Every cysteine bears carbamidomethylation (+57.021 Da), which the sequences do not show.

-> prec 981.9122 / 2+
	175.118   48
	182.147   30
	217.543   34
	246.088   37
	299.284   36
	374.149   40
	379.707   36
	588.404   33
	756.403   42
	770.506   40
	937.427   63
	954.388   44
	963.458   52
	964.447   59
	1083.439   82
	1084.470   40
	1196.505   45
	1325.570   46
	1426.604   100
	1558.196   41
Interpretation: MNQYTEIETCVECSAK (0.90)
Modified residues: only the fixed ones
Share of listed intensity explained: 41%
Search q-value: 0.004
Protein: Mitochondrial Rho GTPase 1 (RHOT1, Q8IXI2)
Species: Homo sapiens
Precursor neutral mass: 1961.810 Da
Peptide ends: one end was not made by the enzyme
Residues the ladder does not order: M1-N2, T9-K16
Ion assignments: 246.088 is b2, 374.149 is b3, 954.388 is y8, 1083.439 is y9, 1196.505 is y10, 1325.570 is y11, 1426.604 is y12

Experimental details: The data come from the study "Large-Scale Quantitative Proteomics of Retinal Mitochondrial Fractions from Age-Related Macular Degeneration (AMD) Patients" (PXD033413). The specimen is from Homo sapiens. Sample details: material: retinal pigment epithelium, organelle-enriched fraction; clinical group: early AMD (Minnesota Grading System stage 2). Digestion protease: trypsin. What were the spectra measured on? Orbitrap Fusion Lumos.